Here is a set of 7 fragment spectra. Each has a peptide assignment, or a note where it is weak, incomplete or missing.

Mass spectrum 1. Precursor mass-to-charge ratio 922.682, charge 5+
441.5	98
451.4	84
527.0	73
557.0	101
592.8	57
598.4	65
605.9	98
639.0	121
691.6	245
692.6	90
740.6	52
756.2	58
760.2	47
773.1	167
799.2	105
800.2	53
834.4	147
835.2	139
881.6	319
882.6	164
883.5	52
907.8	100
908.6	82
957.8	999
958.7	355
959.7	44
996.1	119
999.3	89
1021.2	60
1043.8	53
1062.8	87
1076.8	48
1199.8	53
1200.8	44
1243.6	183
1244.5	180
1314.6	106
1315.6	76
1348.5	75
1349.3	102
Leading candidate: [+304.2071]-K[+304.2071]IGYNPDTVAFVPISGWN[+0.9840]GDNMLEPSANMPWFK[+304.2071]
Assignment confidence: uncertain
Alternative assignments: [+304.2071]-K[+304.2071]IGYNPDTVAFVPISGWNGDNMLEPSANMPWFK[+304.2071] via the M+1 peak (outside chance); [+304.2071]-K[+304.2071]IGYNPDTVAFVPISGWNGDN[+0.9840]MLEPSANMPWFK[+304.2071] (outside chance); [+304.2071]-K[+304.2071]IGYNPDTVAFVPISGWNGDNMLEPSAN[+0.9840]MPWFK[+304.2071] (outside chance)
Peak identities for the leading candidate: 441.5 y4(2+), 451.4 y1, 592.8 b5(2+), 598.4 y2, 691.6 y9(2+), 756.2 y10(2+), 799.2 b9(2+), 881.6 y4, 882.6 y4 M+1, 907.8 b3, 957.8 b12(2+), 1021.2 y15(2+), 1062.8 b14(2+), 1243.6 y19(2+)

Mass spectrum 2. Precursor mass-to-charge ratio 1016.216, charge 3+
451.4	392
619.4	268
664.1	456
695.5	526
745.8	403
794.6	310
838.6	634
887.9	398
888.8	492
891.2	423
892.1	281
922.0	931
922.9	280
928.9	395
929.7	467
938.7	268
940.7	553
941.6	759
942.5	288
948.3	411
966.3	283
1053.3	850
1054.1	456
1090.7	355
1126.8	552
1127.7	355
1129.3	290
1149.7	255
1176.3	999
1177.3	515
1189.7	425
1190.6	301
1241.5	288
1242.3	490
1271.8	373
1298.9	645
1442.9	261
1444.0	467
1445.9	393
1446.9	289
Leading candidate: [+304.2071]-SINPLGGFVHYGEVTNDFVMLK[+304.2071] via the M+1 peak
Assignment confidence: probable
Calculated monoisotopic mass: 3044.6291 Da
Matched intensity: 52%
Cleavages seen: 13 of 21
Peak identities: 451.4 y1, 619.4 b3, 664.1 b10(2+), 695.5 y3, 745.8 b11(2+), 794.6 y4, 838.6 b13(2+), 887.9 b14(2+), 928.9 y13(2+), 938.7 b15(2+), 941.6 y5, 942.5 y5 M+1, 1053.3 b17(2+), 1090.7 b8, 1126.8 b18(2+), 1176.3 b19(2+), 1189.7 b9, 1190.6 b9 M+1, 1241.5 b20(2+), 1271.8 y8

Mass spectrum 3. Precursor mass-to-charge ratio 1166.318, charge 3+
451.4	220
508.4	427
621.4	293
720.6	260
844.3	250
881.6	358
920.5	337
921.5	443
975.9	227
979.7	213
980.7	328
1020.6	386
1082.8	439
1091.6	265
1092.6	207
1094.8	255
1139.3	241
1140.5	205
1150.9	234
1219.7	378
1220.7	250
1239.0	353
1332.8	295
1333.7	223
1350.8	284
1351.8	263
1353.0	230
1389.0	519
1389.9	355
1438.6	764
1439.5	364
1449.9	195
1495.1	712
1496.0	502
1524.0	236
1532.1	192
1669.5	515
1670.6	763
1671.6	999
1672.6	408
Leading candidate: [+304.2071]-EVMQEVAQLSQFDEELYK[+304.2071]VIGK[+304.2071] via the M+1 peak
Assignment confidence: favoured
Alternative assignments: [+304.2071]-EVMQEVAQ[+0.9840]LSQFDEELYK[+304.2071]VIGK[+304.2071] (outside chance)
Peak identities for the leading candidate: 451.4 y1, 508.4 y2, 621.4 y3, 720.6 y4, 844.3 y9(2+), 921.5 b5, 1020.6 b6, 1082.8 y13(2+), 1091.6 b7, 1092.6 b7 M+1, 1139.3 y14(2+), 1219.7 b8, 1220.7 b8 M+1, 1239.0 y16(2+), 1332.8 b9, 1333.7 b9 M+1, 1389.0 b18(2+), 1438.6 b19(2+), 1495.1 b20(2+), 1532.1 y21(2+)

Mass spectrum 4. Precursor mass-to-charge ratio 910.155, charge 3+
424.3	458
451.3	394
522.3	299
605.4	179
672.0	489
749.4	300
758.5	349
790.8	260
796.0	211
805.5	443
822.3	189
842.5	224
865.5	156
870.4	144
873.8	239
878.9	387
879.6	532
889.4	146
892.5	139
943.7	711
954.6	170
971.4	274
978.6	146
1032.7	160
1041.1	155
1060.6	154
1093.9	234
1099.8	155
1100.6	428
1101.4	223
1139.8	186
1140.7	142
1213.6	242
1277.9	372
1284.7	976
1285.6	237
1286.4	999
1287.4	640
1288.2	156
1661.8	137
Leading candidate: [+304.2071]-LAK[+304.2071]EYEATLEEC[+57.0215]C[+57.0215]AK[+304.2071] via the M+1 peak
Assignment confidence: secure
Calculated monoisotopic mass: 2726.4441 Da
Matched intensity: 36%
Cleavages seen: 7 of 14
Peak identities: 451.3 y1, 522.3 y2, 672.0 b6(2+), 805.5 b9-H2O(2+), 842.5 y4, 870.4 b10-H2O(2+) or b10-NH3(2+), 878.9 b10(2+), 943.7 b11(2+), 971.4 y5, 1032.7 b4-H2O, 1100.6 y6, 1101.4 y6 M+1, 1213.6 y7

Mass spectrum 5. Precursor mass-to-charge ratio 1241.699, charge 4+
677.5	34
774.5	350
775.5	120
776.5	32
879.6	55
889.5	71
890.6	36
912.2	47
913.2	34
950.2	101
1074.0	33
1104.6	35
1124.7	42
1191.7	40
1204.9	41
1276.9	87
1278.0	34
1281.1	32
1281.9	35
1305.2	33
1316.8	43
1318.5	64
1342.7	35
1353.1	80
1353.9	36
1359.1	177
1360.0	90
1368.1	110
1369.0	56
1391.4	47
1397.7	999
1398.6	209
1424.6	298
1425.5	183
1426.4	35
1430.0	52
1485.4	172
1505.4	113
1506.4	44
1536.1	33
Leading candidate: [+304.2071]-K[+304.2071]PLLESGTLGTK[+304.2071]GNVQVVIPFLTESYSSSQDPPEK[+304.2071] via the M+1 peak
Assignment confidence: favoured
Alternative assignments: [+304.2071]-K[+304.2071]PLLESGTLGTK[+304.2071]GN[+0.9840]VQVVIPFLTESYSSSQDPPEK[+304.2071] (outside chance)
The extra dalton could be deamidation or an isotope peak.
Peak identities for the leading candidate: 677.5 y3, 774.5 y4, 775.5 y4 M+1, 889.5 y5, 890.6 y5 M+1, 950.2 b19(3+), 1104.6 y7, 1191.7 y8, 1276.9 b6, 1278.0 b6 M+1, 1316.8 b7-NH3, 1318.5 b17(2+), 1359.1 b18-H2O(2+) or b30(3+), 1368.1 b18(2+), 1424.6 b19(2+)

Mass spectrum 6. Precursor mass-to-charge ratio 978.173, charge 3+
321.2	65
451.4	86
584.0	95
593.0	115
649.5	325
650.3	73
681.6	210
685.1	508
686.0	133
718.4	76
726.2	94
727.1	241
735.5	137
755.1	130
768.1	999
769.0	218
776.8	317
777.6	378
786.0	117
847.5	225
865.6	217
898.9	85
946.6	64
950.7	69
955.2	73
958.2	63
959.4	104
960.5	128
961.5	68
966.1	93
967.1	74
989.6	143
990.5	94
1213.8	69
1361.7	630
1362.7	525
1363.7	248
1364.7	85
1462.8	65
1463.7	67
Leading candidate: [+304.2071]-GHNGWVTQIATTPQFPDMILSASR via the M+1 peak
Assignment confidence: favoured
Alternative assignments: [+304.2071]-GHNGWVTQIATTPQ[+0.9840]FPDMILSASR (outside chance)
The extra dalton could be deamidation or an isotope peak.
Peak identities for the leading candidate: 593.0 b8(2+), 649.5 b9(2+), 681.6 y12(2+), 685.1 b10(2+), 735.5 b11(2+), 776.8 b12-H2O(2+), 777.6 y7, 786.0 b12(2+), 865.6 y16-H2O(2+), 898.9 b14(2+), 989.6 y9, 990.5 y9 M+1, 1361.7 y12, 1362.7 y12 M+1, 1462.8 y13, 1463.7 y13 M+1

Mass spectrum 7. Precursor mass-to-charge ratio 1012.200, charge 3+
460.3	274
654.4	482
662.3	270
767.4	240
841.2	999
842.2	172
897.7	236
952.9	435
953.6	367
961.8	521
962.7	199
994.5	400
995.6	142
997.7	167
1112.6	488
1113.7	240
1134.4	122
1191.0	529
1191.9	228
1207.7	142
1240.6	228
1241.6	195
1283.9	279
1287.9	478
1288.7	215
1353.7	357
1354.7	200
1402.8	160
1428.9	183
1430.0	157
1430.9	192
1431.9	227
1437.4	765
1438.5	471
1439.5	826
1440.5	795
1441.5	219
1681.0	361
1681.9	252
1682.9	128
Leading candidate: [+304.2071]-YADLTEDQLPSC[+57.0215]ESLK[+304.2071]DTIAR via the M+1 peak
Assignment confidence: probable
Calculated monoisotopic mass: 3032.5622 Da
Matched intensity: 51%
Cleavages seen: 9 of 20
Peak identities: 460.3 y4, 654.4 b3, 767.4 b4, 841.2 y12(2+), 897.7 y13(2+), 961.8 y14(2+), 997.7 b6, 1112.6 b7, 1113.7 b7 M+1, 1134.4 y17(2+), 1191.0 y18(2+), 1207.7 y8, 1240.6 b8, 1241.6 b8 M+1, 1283.9 y20(2+), 1287.9 b17(2+), 1353.7 b9, 1354.7 b9 M+1, 1681.0 y12, 1681.9 y12 M+1

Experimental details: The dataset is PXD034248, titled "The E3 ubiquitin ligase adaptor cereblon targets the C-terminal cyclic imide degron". The sample comes from Homo sapiens. The peptides result from digestion with trypsin. Ions fragmented via CID. Fragment tolerance: 0.5 m/z.